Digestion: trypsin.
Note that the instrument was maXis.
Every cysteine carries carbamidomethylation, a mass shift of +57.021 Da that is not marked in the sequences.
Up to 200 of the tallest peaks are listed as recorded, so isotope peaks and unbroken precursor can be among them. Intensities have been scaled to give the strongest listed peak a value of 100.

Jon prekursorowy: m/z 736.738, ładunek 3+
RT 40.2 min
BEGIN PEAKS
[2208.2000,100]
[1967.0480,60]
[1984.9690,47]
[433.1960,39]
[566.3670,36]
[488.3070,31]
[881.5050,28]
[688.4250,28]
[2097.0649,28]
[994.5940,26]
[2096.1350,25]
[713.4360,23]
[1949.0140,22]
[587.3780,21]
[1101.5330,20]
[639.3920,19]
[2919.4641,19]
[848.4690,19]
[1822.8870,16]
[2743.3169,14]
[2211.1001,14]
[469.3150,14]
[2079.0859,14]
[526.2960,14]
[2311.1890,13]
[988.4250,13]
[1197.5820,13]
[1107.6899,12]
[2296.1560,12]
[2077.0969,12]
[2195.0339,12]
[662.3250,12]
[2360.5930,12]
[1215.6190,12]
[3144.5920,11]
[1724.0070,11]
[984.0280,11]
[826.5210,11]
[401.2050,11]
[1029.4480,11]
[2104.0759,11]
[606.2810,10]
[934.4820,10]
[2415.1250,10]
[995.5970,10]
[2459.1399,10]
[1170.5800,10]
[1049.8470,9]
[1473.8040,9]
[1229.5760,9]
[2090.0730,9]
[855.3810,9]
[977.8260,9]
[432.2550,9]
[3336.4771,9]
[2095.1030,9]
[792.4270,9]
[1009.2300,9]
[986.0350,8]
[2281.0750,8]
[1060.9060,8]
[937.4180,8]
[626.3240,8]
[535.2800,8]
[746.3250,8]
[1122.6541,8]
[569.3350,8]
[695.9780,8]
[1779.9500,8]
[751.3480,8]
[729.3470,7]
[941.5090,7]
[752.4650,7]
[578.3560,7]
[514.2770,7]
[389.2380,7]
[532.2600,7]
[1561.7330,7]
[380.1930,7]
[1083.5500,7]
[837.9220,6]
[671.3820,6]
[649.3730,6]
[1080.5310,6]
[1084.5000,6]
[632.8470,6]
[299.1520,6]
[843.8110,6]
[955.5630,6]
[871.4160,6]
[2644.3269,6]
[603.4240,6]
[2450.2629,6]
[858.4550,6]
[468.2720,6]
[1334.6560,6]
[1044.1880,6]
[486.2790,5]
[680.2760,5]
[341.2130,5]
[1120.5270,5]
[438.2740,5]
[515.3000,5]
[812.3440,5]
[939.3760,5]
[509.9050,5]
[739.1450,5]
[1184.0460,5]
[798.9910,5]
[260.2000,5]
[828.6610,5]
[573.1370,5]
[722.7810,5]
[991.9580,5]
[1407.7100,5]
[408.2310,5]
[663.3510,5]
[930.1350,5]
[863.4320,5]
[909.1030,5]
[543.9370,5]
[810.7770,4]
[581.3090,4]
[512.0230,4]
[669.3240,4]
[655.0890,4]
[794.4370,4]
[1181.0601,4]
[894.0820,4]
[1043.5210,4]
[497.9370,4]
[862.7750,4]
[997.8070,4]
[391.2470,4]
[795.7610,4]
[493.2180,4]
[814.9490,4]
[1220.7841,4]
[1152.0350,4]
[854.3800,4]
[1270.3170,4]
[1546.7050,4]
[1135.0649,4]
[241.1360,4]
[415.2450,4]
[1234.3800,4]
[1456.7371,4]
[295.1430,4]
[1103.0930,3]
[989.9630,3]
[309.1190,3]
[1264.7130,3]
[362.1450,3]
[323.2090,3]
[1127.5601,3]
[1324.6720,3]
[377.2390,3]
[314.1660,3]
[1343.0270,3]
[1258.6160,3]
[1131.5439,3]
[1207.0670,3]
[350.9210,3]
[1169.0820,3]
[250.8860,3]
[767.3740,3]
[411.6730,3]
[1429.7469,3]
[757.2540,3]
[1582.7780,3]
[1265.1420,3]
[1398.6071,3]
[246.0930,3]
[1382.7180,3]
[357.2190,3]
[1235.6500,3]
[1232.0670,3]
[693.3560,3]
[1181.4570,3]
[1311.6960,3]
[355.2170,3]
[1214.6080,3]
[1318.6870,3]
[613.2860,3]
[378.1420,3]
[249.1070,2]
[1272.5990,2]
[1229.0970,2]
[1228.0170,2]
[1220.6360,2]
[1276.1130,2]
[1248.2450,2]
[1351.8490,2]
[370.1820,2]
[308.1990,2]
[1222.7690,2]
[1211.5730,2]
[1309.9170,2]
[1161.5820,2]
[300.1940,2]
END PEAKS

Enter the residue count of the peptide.
Number of residues: 18.

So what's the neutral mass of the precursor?
Taking the proton mass 1.00728 off the m/z and then multiplying by 3 gives 2207.192 Da.

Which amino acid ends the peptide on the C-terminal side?
K = lysine.

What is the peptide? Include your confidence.
IQDEENKMLLLEILHEIK
ID confidence: high

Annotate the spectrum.
2208.2000: parent
1967.0480: y_16
881.5050: y_7
994.5940: y_8
1949.0140: b_16
1101.5330: b_9
639.3920: y_5
526.2960: y_4
988.4250: b_8
1197.5820: b_10-17
1107.6899: y_9
2077.0969: y_17-18
984.0280: y_16^2
995.5970: y_8 isotope
432.2550: y_7-18^2
2095.1030: y_17
752.4650: y_6
389.2380: y_3
380.1930: int(LHE)
1084.5000: b_9-17
260.2000: y_2
1456.7371: b_12
1214.6080: b_10
Probable co-eluting peptide: WVM[Oxidation]VPMMSLHHLTIPYFRDEELSCTVVELK [z=5] - y_4 488.3070, b_4 532.2600, y_5 587.3780, y_6 688.4250, y_16 1984.9690